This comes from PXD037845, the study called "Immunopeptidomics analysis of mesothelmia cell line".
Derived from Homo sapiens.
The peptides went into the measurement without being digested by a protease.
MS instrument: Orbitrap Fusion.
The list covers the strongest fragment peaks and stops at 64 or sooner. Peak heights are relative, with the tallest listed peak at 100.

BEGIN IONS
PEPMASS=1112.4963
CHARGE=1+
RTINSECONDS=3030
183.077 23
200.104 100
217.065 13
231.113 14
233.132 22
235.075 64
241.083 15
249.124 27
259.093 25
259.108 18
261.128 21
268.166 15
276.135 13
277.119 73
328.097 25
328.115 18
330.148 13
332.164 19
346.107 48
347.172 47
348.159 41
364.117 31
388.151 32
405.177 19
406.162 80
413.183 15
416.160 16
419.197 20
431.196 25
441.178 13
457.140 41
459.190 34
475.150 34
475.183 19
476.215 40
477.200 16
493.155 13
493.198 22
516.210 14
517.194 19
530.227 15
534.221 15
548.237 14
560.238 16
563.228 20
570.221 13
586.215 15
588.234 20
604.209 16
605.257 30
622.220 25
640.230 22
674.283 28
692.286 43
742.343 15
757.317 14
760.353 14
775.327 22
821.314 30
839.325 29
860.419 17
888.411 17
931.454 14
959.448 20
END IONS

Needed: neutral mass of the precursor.
It comes to 1111.489 Da, via (m/z − 1.00728) × 1.

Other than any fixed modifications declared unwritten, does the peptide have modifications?
Yes, the peptide carries oxidation on M7.

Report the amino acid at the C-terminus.
That is alanine (A).

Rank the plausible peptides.
AQFEESM[+15.9949]IAA 0.99

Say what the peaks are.
200.10: b2
347.17: b3
476.22: b4
605.26: b5
692.29: b6
839.33: b7
588.23: b5-NH3
674.28: b6-H2O
775.33: b7-CH4SO
821.31: b7-H2O
888.41: b8-CH4SO
959.45: b9-CH4SO
330.15: int(SM[+15.9949]I-H2O)
332.16: int(M[+15.9949]IA)
346.11: int(ESM[+15.9949]-H2O)
348.16: int(SM[+15.9949]I)
364.12: int(ESM[+15.9949])
388.15: int(FEE-H2O)
405.18: int(QFE)
406.16: int(FEE)
419.20: int(SM[+15.9949]IA)
477.20: int(ESM[+15.9949]I)
534.22: int(QFEE)

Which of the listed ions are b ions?
b2, b3, b4, b5, b6 and b7.

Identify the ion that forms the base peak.
The ion b2 accounts for m/z 200.104: the first 2 residues (AQ), charge 1+.

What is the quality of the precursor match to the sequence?
The deviation from the calculated m/z of 1112.4929 is +3.1 ppm.